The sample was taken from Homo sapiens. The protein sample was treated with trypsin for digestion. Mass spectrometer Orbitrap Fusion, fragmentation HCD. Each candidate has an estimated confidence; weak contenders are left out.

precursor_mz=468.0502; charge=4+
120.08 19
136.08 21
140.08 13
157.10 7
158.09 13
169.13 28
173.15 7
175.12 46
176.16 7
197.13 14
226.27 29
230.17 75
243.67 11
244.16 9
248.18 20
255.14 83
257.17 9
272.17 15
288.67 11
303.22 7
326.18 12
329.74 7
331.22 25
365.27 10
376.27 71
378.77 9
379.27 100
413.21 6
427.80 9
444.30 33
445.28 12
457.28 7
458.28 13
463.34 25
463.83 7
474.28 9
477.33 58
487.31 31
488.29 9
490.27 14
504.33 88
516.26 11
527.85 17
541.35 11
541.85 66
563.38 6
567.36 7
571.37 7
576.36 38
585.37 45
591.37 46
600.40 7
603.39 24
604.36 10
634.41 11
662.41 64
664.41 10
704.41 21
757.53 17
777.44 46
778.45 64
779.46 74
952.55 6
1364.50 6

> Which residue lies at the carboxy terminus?
It is lysine (K).

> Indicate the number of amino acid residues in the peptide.
Residues: 11.

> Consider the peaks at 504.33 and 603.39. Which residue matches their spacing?
Here the gap is 99.06, a match for valine (V) with its residue mass of 99.07.

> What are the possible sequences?
[+229.1629]-K[+229.1629]AVPVESPVQK[+229.1629]
Match probability: 99%

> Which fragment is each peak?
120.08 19 none
136.08 21 none
140.08 13 none
157.10 7 none
158.09 13 none
169.13 28 none
173.15 7 none
175.12 46 none
176.16 7 none
197.13 14 none
226.27 29 none
230.17 75 whole tag
243.67 11 none
244.16 9 y2-NH3^2
248.18 20 none
255.14 83 none
257.17 9 none
272.17 15 none
288.67 11 none
303.22 7 none
326.18 12 none
329.74 7 b2^2
331.22 25 none
365.27 10 none
376.27 71 y1
378.77 9 none
379.27 100 b3^2
413.21 6 internal PVES
427.80 9 b4^2
444.30 33 none
445.28 12 none
457.28 7 none
458.28 13 none
463.34 25 none
463.83 7 none
474.28 9 none
477.33 58 b5^2
487.31 31 y2-NH3
488.29 9 none
490.27 14 none
504.33 88 y2
516.26 11 none
527.85 17 none
541.35 11 none
541.85 66 b6^2
563.38 6 none
567.36 7 none
571.37 7 none
576.36 38 b7-H2O^2
585.37 45 b7^2
591.37 46 none
600.40 7 none
603.39 24 y3
604.36 10 none
634.41 11 none
662.41 64 none
664.41 10 none
704.41 21 none
757.53 17 b3
777.44 46 none
778.45 64 none
779.46 74 none
952.55 6 none
1364.50 6 none

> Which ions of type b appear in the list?
b2, b3, b4, b5, b6 and b7.

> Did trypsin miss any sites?
1: after K1.

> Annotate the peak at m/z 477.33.
m/z: 477.33 | Ion: b5^2 | Description: the first 5 residues (KAVPV), charge 2+

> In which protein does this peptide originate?
Adenosine 3'-phospho 5'-phosphosulfate transporter 1 (SLC35B2, Q8TB61), residues 421 to 431.